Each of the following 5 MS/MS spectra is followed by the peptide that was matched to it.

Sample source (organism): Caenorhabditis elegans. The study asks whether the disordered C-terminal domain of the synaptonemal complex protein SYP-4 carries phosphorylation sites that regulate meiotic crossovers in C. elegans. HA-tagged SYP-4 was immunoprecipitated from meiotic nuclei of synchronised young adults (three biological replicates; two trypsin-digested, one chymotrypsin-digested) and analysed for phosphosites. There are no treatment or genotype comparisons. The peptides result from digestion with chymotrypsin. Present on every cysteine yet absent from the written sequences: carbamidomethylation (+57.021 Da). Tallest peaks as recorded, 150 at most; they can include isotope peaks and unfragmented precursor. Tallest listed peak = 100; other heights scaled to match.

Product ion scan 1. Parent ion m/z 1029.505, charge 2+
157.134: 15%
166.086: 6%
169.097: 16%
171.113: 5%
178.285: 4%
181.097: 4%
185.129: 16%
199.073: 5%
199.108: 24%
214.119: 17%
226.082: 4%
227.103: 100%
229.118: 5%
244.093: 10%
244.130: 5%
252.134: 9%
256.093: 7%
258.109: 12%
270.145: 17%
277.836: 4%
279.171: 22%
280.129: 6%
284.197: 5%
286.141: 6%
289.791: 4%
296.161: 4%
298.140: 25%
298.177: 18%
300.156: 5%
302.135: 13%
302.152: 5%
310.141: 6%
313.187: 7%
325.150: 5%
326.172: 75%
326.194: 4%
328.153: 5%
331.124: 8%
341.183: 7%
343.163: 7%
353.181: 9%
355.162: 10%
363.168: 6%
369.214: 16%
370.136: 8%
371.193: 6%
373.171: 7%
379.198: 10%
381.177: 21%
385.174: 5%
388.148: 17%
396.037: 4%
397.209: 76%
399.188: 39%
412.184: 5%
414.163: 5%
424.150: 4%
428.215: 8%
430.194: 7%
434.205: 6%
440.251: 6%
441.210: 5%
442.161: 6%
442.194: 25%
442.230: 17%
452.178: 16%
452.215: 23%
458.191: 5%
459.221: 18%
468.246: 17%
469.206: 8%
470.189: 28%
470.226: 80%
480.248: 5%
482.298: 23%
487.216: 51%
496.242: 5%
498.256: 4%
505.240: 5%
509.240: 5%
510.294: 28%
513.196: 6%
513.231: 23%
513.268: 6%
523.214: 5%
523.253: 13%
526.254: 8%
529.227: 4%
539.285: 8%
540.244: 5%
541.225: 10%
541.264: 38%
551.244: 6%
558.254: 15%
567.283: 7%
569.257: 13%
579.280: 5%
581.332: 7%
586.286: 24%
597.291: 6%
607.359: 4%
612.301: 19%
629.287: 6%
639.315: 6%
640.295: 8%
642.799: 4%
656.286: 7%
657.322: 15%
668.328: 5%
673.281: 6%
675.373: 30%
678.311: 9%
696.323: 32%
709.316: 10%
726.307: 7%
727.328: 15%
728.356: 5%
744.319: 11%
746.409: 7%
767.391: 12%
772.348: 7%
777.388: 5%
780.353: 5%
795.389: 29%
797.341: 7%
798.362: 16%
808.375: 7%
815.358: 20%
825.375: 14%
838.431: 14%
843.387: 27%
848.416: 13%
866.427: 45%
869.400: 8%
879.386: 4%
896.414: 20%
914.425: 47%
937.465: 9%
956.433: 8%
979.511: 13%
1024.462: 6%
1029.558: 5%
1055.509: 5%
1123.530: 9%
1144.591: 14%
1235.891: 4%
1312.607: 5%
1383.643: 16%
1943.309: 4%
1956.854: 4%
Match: GSENVVADAAPATEAPEVALF - near certain, 99%
Modified residues: none
Identified fragments: int(PATEA) 470.226, int(APEV) 397.209, int(PEV) 326.172, b5 487.216, b10 914.425, int(PATE) 399.188, y6 675.373, int(PEVAL) 510.294, b5-NH3 470.189, b9 843.387, int(EAP) 298.140, b6 586.286, y2 279.171, b10-H2O 896.414, a5 459.221, int(ENVV) 442.230, b4 388.148, int(PAT) 270.145, b15 1383.643, b7 657.322, b9-H2O 825.375, y11 1144.591, b6-NH3 569.257, int(ATE) 302.135, int(ADA) 258.109, int(DAAP) 355.162, int(PAT-H2O) 252.134, b5-H2O 469.206, b4-H2O 370.136, b7-NH3 640.295, int(SEN) 331.124, int(NVV) 313.187, y7 746.409, int(PATEAP) 567.283, int(ENV) 343.163, int(SENV) 430.194, b3-H2O 256.093, int(ATEA) 373.171, b8 772.348, int(APAT) 341.183, int(EAP-H2O) 280.129, int(VAD) 286.141, b7-H2O 639.315, y1 166.086, int(VAL) 284.197, int(EVA) 300.156, int(ENV-H2O) 325.150, b14 1312.607

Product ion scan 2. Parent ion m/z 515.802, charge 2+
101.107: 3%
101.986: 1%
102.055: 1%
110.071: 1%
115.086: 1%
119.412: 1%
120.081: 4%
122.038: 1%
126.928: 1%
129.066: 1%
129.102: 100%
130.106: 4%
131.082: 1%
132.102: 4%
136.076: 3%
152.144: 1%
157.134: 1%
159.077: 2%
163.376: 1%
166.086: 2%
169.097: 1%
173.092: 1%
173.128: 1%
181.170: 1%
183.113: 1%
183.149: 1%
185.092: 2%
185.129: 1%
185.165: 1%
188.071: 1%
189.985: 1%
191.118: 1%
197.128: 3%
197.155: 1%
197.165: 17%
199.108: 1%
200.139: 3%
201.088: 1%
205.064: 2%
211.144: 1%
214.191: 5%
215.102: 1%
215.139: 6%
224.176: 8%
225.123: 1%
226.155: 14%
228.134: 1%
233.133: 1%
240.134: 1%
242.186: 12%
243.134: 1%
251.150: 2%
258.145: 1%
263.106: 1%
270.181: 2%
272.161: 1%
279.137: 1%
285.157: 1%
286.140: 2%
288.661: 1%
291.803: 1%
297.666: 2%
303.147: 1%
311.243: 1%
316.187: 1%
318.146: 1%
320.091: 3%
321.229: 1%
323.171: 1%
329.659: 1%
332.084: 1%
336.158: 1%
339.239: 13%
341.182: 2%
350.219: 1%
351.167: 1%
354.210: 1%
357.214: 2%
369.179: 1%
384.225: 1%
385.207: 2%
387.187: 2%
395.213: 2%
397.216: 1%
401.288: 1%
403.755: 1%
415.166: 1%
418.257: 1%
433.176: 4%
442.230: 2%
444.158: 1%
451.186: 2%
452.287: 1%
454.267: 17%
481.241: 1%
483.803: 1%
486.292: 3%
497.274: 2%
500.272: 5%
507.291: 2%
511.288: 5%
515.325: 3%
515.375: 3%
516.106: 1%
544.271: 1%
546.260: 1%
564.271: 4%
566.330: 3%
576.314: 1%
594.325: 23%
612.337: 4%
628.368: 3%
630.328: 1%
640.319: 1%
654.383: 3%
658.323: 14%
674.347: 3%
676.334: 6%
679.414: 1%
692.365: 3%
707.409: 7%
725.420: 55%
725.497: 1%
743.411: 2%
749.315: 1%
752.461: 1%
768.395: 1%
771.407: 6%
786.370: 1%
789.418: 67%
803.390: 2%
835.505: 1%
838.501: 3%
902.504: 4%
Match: KIPKIDGM[+15.9949]L - near certain, 99%
Modified residues: oxidation on M8
Identified fragments: y7 789.418, y7-CH4SO 725.420, int(PKID) 454.267, int(PKIDGM[+15.9949]) 658.323, b3 339.239, b2 242.186, b2-H2O 224.176, y2-CH4SO 215.139, y7-H2O 771.407, a2 214.191, int(PKIDG) 511.288, y5-CH4SO 500.272, y5 564.271, y8 902.504, y1 132.102, y4-H2O 433.176, int(DGM[+15.9949]) 320.091, y6-CH4SO 628.368, a1 101.107, y8-CH4SO 838.501, y6 692.365, y4-CH4SO 387.187, int(IDG) 286.140, y7++ 395.213, precursor-NH3++ 507.291, y4 451.186, int(KID) 357.214, y2 279.137, y3-CH4SO 272.161, y3 336.158, b8-CH4SO 835.505, b3-H2O 321.229, a3 311.243, precursor-CH4SO++ 483.803, y5-H2O 546.260, b7 752.461, y3-H2O 318.146

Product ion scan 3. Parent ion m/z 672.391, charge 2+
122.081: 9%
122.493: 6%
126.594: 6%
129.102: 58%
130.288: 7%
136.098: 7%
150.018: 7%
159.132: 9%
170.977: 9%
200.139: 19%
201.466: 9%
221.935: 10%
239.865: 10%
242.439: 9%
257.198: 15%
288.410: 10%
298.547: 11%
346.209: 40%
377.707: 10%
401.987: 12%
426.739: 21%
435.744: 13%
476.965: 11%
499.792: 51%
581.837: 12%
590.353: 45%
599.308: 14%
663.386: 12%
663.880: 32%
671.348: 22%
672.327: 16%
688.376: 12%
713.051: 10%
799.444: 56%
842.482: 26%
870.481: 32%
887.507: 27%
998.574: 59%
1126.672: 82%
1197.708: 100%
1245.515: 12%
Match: RSGVEAAKAKKAQ - very likely, 90%
Modified residues: none
Identified fragments: b12 1197.708, b11 1126.672, b10 998.574, b8 799.444, b10++ 499.792, b12-H2O++ 590.353, y3 346.209, precursor-NH3++ 663.880, b9 870.481, a9 842.482, b9-H2O++ 426.739, int(AK) 200.139, int(KK) 257.198, b9++ 435.744, precursor-H2O++ 663.386

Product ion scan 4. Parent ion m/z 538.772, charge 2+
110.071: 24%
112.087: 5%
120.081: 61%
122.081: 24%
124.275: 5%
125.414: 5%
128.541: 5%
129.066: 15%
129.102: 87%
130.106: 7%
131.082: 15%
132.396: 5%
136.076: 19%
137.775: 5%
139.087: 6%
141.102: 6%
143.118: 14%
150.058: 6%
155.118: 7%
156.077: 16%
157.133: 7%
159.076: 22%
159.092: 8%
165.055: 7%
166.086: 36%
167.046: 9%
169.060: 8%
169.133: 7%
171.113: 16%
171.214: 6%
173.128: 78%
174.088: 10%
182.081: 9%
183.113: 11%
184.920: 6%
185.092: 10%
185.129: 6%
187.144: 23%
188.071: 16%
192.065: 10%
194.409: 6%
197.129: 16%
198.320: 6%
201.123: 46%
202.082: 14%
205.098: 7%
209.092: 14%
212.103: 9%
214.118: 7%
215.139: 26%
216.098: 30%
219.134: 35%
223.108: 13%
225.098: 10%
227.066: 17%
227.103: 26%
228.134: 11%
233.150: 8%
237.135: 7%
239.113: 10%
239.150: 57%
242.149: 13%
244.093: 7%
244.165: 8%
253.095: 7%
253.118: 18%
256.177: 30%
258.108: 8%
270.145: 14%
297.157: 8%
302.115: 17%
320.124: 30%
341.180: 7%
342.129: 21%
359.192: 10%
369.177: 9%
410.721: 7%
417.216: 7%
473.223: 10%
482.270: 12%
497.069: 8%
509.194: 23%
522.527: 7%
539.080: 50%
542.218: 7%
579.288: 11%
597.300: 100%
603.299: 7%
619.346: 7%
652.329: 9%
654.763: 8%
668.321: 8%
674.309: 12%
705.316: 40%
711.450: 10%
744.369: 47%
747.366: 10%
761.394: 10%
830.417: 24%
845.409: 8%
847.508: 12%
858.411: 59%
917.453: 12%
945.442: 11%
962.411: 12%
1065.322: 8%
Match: VRPEDFNSL - near certain, 99%
Modified residues: none
Identified fragments: b5 597.300, imm F 120.081, b7 858.411, b2-NH3 239.150, b6 744.369, y2-H2O 201.123, y2 219.134, b2 256.177, a7 830.417, int(PED) 342.129, b4 482.270, a8 917.453, b8 945.442, b5-H2O 579.288, b8++ 473.223, imm R-NH3 112.087

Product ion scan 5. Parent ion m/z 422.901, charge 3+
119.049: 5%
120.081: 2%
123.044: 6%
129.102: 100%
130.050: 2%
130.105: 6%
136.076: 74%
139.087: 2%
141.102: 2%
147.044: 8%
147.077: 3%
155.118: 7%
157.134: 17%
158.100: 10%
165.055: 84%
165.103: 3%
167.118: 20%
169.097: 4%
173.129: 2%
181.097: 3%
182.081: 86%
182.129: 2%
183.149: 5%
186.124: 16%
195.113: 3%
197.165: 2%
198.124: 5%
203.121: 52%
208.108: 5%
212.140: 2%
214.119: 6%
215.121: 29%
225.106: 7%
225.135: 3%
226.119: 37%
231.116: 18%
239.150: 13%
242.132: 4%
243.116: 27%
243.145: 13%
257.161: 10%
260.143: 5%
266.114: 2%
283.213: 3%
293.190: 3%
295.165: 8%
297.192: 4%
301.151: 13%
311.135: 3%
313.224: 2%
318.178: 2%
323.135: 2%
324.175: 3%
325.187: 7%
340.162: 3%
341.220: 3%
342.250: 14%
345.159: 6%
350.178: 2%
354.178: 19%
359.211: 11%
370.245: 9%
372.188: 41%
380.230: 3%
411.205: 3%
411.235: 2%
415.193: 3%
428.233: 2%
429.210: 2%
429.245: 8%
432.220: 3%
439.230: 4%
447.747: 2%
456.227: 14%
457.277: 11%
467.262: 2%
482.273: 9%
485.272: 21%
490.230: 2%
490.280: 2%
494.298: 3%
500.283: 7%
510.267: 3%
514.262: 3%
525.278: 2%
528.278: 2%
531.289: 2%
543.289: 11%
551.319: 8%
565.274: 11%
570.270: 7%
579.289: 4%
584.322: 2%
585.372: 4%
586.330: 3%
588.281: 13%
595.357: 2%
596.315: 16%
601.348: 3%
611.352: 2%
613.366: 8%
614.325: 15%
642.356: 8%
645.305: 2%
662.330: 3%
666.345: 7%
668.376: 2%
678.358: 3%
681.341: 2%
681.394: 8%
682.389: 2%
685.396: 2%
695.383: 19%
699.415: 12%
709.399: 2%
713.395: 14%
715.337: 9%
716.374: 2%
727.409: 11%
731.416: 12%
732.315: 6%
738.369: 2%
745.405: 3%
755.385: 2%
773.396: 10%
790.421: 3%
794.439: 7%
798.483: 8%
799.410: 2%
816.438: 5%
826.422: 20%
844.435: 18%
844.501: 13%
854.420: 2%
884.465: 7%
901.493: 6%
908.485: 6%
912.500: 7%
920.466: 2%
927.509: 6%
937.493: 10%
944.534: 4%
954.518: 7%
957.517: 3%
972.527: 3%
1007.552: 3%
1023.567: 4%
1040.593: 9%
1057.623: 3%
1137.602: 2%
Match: KMVNKDGKAIY - near certain, 99%
Modified residues: none
Identified fragments: y1 182.081, imm Y 136.076, int(DGKA) 372.188, b2-NH3 243.116, b4-NH3 456.227, int(KDG) 301.151, b3 359.211, b7 773.396, int(GKA) 257.161, int(GKAI) 370.245, int(KDGK) 429.245, y5 551.319, y2 295.165, b9-H2O 954.518, y6 666.345, b8-NH3 884.465, y7 794.439, b8 901.493, int(MVN) 345.159, y8 908.485, b2 260.143, a9 944.534, b2-H2O 242.132, a7 745.405, b5 601.348, b9 972.527, int(NKDG) 415.193, y9 1007.552, y4 494.298, b7-H2O 755.385, b6-NH3++ 350.178, int(KAI) 313.224, b5-NH3 584.322, b6 716.374